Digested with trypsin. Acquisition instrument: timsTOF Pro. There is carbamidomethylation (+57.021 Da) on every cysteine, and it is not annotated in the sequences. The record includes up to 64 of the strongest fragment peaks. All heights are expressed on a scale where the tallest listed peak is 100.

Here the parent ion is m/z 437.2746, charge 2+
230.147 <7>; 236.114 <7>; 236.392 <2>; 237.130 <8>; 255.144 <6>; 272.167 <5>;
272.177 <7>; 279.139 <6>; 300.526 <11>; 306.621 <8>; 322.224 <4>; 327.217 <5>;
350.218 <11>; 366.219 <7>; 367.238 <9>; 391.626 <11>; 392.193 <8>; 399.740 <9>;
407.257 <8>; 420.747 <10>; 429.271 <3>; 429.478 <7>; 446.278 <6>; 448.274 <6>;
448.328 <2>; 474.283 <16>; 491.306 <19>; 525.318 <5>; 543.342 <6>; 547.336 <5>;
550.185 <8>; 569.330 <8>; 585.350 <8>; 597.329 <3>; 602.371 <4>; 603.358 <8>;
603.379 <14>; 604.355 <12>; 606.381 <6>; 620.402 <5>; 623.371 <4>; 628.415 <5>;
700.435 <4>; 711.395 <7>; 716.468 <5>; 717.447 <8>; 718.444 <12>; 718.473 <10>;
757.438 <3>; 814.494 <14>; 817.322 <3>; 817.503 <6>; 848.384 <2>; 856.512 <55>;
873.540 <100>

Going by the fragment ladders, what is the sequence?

Precursor (2+) at m/z 437.2746: neutral mass 872.535 Da.

In the y series, reading runs from the C-terminus and begins at water plus a proton (19.018):
y2 272.167: +253.149 = a gap that may be P + R (this step gives no order)
y4 547.336: +275.169 = a gap that may be F + K (this step gives no order)
y5 604.355: +57.019 = G
y6 717.447: +113.092 = L/I
Between the last y ion and the whole peptide (MH+): 156.09 = R

b series, reading in from the N-terminus, initial value a proton (1.007):
b? 327.217: +326.210 = a gap (residues unknown)
b? 474.283: +147.066 = F
b? 602.371: +128.088 = K
How far from the last b ion to MH+ minus water? 253.16 = a gap that may be P + R (this step gives no order)

Result: RLGFK<gap 253.149>, incomplete where a mass is shown. L stands for leucine or isoleucine, which have the same mass.

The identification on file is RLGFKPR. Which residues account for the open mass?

253.149 Da is PR, whose residues add up to 253.154.
The peptide's calculated mass is 872.534 Da.

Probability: 99%
Matched peaks: 873.540 = precursor, 474.283 = b4, 604.355 = y5, 350.218 = b6++, 585.350 = b5-NH3, 717.447 = y6, 255.144 = y2-NH3, 547.336 = y4, 272.167 = y2, 327.217 = b3, 602.371 = b5